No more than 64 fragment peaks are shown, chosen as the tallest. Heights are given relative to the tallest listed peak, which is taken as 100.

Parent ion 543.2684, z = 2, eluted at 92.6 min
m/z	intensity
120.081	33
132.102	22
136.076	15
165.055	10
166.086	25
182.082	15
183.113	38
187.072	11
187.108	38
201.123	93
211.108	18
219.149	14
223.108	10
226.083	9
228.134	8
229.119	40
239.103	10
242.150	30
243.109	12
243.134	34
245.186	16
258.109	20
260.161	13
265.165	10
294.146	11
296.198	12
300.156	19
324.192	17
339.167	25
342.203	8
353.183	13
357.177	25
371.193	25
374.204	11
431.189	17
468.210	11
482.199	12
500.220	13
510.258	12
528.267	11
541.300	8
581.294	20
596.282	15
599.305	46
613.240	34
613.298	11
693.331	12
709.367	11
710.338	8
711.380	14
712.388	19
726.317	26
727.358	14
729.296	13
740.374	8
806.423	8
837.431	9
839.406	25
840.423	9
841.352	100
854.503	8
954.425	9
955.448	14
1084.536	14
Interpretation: THDQMIDLL
Match confidence: tentative
Lower-ranked matches: SHEQMIDLL (tentative)
Precursor neutral mass: 1084.522 Da
Peak assignments for the first candidate: [(132.102, "y_1"), (245.186, "y_2"), (342.203, "y_3-H2O"), (482.199, "b_4"), (613.240, "b_5"), (841.352, "b_7")]

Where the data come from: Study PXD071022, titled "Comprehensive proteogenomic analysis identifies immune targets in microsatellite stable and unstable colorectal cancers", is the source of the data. The sample material stems from Homo sapiens. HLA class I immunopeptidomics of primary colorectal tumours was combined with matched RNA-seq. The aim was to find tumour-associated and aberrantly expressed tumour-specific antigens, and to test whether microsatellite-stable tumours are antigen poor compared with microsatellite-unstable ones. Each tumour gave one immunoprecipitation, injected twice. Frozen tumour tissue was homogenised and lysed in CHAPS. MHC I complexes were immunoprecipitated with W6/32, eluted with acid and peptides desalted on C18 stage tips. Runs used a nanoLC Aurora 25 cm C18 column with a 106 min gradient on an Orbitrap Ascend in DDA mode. Sample conditions: material: primary tumor tissue (colon); clinical group: colorectal adenocarcinoma; extract: HLA class I peptides (W6/32 immunoprecipitation). Enzyme: none (no digestion step). Spectrometer: Orbitrap Ascend.